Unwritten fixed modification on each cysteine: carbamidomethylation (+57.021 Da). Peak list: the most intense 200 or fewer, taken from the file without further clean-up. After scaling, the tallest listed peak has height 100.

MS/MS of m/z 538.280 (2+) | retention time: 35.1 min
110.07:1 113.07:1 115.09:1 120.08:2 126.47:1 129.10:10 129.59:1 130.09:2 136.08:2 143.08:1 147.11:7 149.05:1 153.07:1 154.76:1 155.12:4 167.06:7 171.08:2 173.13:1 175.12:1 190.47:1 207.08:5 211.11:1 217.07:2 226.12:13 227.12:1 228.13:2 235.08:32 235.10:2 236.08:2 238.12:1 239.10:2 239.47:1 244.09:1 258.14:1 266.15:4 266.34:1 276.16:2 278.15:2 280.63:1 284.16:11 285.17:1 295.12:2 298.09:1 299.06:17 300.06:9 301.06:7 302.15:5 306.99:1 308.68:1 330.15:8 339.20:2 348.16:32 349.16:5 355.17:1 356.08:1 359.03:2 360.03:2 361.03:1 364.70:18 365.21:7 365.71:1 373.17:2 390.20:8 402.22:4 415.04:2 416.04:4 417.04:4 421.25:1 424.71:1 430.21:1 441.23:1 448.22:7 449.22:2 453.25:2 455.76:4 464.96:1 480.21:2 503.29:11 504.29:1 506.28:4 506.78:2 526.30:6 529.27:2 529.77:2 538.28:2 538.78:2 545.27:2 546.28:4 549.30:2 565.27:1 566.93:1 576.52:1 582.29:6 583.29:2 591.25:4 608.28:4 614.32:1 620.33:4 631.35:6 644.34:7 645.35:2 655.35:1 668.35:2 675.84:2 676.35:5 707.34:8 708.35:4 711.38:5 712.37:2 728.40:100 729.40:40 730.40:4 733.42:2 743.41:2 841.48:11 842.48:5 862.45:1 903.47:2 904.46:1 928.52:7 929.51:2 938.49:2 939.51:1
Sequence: M(ox)SLPQLNEK
Certainty: 99%
Modifications: oxidation on M1
Formula: C45H78N12O16S
Calculated mass: 1074.5379 Da
Matched intensity: 66%
Cleavages seen: 8 of 8
Source protein: Cdc42 effector protein 4 (CDC42EP4, Q9H3Q1)
Protein positions: 117-125
Organism: Homo sapiens
What each peak is: 129.10 = y1-H2O, 130.09 = y1-NH3, 147.11 = y1, 171.08 = b2-CH4SO, 207.08 = a2, 217.07 = b2-H2O, 226.12 = internal PQ, 227.12 = internal PQ isotope, 228.13 = internal LN, 235.08 = b2, 236.08 = b2 isotope, 244.09 = internal NE, 258.14 = y2-H2O, 276.16 = y2, 284.16 = b3-CH4SO, 285.17 = b3-CH4SO isotope, 330.15 = b3-H2O, 339.20 = internal LPQ, 348.16 = b3, 349.16 = b3 isotope, 364.70 = y6^2+, 365.21 = y6^2+ isotope, 365.71 = y6^2+ 2nd isotope, 373.17 = y3-NH3, 390.20 = y3, 421.25 = y7^2+, 453.25 = internal PQLN, 455.76 = y8-H2O^2+, 503.29 = y4, 504.29 = y4 isotope, 506.28 = prec-CH4SO^2+, 529.27 = prec-H2O^2+, 529.77 = prec-NH3^2+, 538.28 = prec^2+, 538.78 = prec^2+ isotope, 582.29 = internal PQLNE, 614.32 = y5-NH3, 631.35 = y5, 668.35 = b6-H2O, 711.38 = y6-NH3, 728.40 = y6, 729.40 = y6 isotope, 730.40 = y6 2nd isotope, 841.48 = y7, 842.48 = y7 isotope, 928.52 = y8

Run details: Organism(s): Homo sapiens. Fragmentation type: HCD.